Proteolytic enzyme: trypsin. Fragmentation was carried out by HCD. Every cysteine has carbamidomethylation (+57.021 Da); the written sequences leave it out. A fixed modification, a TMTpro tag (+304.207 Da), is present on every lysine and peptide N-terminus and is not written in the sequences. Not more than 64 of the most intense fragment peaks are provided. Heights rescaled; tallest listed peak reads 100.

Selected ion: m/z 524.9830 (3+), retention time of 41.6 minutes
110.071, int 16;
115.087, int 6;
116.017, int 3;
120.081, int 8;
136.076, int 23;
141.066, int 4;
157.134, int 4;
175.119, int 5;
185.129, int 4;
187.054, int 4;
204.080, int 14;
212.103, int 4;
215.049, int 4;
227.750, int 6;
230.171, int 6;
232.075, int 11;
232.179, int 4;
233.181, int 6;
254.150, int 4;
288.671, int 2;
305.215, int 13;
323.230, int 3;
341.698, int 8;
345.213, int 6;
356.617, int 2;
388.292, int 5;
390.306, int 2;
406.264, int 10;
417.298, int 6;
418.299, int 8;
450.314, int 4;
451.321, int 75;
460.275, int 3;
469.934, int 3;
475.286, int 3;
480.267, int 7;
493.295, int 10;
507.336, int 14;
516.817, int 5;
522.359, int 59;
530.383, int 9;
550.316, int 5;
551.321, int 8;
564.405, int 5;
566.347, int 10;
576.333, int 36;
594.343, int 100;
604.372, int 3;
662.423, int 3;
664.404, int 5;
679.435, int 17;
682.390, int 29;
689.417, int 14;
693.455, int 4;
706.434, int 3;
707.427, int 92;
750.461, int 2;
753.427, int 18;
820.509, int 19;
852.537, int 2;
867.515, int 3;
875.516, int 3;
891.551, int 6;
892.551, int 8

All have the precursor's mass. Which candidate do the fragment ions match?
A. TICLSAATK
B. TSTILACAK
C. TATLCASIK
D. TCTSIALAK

Candidate B, TSTILACAK.

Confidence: confident, 99%
Assigned peaks: internal LA-CO (157.13), internal LA (185.13), internal AC-CO (204.08), internal AC (232.08), intact tag (305.22), y3²⁺ (341.70), b1 (406.26), y1 (451.32), b2-H2O (475.29), b2 (493.30), y2 (522.36), a3 (566.35), b3-H2O (576.33), b3 (594.34), a4 (679.44), y3 (682.39), b4-H2O (689.42), b4 (707.43), y4 (753.43), b5 (820.51), b6 (891.55)